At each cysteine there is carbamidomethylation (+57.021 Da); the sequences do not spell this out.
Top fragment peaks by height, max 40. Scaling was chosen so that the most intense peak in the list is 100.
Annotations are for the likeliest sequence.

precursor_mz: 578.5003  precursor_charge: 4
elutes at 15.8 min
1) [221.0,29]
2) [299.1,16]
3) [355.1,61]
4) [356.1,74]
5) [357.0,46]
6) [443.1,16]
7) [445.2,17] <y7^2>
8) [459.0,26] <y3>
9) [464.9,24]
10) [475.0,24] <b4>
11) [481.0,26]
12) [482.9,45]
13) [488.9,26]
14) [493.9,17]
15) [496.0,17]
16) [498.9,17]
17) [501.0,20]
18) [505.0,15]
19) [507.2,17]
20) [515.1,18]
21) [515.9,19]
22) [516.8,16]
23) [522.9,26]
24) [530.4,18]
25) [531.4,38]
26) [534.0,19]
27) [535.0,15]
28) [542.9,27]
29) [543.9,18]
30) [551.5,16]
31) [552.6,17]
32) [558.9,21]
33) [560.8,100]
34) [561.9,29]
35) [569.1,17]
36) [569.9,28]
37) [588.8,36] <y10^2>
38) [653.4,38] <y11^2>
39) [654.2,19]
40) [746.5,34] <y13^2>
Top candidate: SQ(+0.98)EESEEGEEDATSEVDKRR
ID confidence: high
Alternative assignments: nothing close
Modifications: deamidation on Q2
Monoisotopic mass: 2309.9731 Da
Explained intensity: 16%
Protein: Secretogranin-1 (CHGB, P05060)
Organism: Homo sapiens
Observed mass: 2309.972 Da

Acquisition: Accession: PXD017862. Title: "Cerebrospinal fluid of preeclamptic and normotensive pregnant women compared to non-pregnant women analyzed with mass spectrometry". The sample derives from Homo sapiens. Experimental condition: material: cerebrospinal fluid. Protein digestion was performed with trypsin. Tandem mass spectra were obtained on Orbitrap Fusion Lumos by means of HCD fragmentation. MS2 resolution: low (0.5 m/z tolerance).